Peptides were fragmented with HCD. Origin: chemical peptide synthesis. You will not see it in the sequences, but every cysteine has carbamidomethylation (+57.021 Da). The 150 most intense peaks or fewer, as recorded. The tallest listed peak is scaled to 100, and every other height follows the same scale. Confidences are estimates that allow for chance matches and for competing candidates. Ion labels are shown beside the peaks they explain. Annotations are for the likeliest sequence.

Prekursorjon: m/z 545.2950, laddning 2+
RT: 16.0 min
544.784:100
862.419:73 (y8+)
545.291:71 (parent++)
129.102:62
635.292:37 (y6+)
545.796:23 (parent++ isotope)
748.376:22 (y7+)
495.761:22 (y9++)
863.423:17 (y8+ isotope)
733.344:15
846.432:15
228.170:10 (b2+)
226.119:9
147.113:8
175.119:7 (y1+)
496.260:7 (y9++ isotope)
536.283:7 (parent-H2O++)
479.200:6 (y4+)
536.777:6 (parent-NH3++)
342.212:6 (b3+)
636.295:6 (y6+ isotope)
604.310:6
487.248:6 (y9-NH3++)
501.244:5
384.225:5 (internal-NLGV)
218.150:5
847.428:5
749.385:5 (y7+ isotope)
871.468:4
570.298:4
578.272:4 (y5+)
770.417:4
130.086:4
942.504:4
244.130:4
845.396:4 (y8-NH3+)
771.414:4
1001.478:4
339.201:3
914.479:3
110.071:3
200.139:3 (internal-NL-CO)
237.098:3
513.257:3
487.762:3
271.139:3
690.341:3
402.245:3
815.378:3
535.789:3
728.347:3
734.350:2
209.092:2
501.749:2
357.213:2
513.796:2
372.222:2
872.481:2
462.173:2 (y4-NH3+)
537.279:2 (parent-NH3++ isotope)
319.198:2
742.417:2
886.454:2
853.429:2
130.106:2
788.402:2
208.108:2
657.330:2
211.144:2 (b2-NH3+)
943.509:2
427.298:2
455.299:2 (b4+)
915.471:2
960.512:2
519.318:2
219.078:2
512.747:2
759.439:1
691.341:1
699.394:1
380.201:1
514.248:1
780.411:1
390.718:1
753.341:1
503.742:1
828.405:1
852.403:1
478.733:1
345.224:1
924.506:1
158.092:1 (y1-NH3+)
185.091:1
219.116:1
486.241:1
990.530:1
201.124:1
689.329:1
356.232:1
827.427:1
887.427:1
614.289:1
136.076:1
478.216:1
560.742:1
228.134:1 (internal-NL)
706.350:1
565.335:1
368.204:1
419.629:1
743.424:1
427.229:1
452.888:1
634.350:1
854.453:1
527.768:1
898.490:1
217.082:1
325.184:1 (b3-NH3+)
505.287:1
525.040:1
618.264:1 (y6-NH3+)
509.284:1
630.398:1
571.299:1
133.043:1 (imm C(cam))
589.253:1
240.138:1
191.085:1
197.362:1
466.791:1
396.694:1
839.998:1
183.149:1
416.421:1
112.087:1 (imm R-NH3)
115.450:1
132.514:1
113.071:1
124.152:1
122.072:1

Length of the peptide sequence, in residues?
10 residues.

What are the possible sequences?
VKNLGVCGSR
Confidence: firm
Runners-up: none